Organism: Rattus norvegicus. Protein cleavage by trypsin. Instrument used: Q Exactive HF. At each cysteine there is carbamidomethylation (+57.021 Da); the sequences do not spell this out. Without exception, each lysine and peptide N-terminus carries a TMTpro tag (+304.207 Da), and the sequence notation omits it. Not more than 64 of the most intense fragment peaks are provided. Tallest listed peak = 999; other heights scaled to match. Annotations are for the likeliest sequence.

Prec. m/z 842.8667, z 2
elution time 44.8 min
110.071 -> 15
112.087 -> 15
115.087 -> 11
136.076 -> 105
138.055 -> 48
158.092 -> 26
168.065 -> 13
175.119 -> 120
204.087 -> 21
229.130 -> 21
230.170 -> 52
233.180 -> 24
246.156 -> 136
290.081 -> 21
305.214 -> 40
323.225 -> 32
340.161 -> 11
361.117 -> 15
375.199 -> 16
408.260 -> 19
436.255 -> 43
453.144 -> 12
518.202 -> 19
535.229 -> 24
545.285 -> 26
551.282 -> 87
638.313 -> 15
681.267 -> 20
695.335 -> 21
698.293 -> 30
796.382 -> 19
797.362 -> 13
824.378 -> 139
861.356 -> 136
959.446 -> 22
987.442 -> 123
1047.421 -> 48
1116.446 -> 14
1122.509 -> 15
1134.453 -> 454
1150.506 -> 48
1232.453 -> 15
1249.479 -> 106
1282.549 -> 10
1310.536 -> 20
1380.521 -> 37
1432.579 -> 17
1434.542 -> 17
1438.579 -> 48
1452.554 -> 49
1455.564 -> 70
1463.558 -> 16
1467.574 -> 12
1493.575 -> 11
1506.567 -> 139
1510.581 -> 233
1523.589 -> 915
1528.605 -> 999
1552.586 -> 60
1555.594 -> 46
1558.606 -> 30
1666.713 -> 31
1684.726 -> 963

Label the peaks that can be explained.
175.119 (y1 +R) | 246.156 (y2 +A) | 375.199 (y3 +E) | 535.229 (y4 +C) | 698.293 (y5 +Y) | 861.356 (y6 +Y) | 1047.421 (y8 +GE) | 1134.453 (y9 +S) | 1249.479 (y10 +D) | 436.255 (b1 +M) | 551.282 (b2 +D) | 638.313 (b3 +S) | 695.335 (b4 +G) | 824.378 (b5 +E) | 987.442 (b6 +Y) | 1150.506 (b7 +Y) | 1310.536 (b8 +C) | 158.092 (y1-NH3) | 229.130 (y2-NH3) | 518.202 (y4-NH3) | 681.267 (y5-NH3) | 1116.446 (y9-H2O) | 1232.453 (y10-NH3) | 408.260 (a1) | 796.382 (a5) | 959.446 (a6) | 1122.509 (a7) | 1282.549 (a8) | 1684.726 (parent) | 361.117 (internal CEA) | 453.144 (internal YCE) | 112.087 (immonium R-NH3) | 136.076 (immonium Y) | 305.214 (tag ion)

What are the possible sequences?
MDSGEYYCEAR (confidence 0.99)

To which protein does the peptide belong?
Junctional adhesion molecule B (Jam2, Q3MHC0), residues 207 to 217.

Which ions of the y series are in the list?
y1, y2, y3, y4, y5, y6, y8, y9 and y10.